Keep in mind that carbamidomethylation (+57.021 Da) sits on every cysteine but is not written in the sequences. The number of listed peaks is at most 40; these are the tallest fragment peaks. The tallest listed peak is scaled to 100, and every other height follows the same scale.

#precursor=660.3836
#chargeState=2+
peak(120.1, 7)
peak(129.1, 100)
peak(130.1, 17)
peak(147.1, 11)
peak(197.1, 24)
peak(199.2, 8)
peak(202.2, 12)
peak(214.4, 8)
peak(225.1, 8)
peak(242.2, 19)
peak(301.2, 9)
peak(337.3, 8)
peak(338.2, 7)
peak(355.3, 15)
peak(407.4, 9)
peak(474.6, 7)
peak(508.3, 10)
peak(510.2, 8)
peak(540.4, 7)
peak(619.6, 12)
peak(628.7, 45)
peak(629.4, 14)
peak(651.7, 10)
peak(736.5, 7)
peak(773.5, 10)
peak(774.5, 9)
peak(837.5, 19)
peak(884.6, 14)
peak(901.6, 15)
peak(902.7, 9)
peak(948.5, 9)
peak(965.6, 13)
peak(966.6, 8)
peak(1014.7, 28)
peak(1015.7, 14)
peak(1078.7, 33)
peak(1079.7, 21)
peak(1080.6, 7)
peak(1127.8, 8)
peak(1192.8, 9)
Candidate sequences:
1. KIIQTDLTM(+15.99)LK, 0.99
Formula: C58H106N14O18S; Precursor error: -0.3 ppm; Source protein: Serine/threonine-protein kinase tousled-like 1 (TLK1, Q9UKI8); Position in protein: 210-220; Taxon: Homo sapiens; Termini: one end was not made by the enzyme
Assignments:
147.1 y1
407.4 y3
508.3 y4
736.5 y6
837.5 y7
965.6 y8
1078.7 y9
242.2 b2
355.3 b3
129.1 y1-H2O
948.5 y8-NH3
225.1 b2-NH3
337.3 b3-H2O
214.4 a2
651.7 precursor-H2O 2+
966.6 y8 isotope
1079.7 y9 isotope

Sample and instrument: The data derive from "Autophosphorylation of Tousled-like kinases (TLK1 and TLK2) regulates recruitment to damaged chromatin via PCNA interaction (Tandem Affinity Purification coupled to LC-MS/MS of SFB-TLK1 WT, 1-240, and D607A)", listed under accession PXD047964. This one is from Homo sapiens. Sample details: strain: HEK293T; material: cells; treatment: tandem affinity purification with SFB-TLK1 bait; extract: streptavidin and S-protein affinity purified complexes. Cleaved with trypsin. Measurements were performed with Orbitrap Fusion Lumos as the instrument. Expect fragment mass errors of up to 0.5 m/z.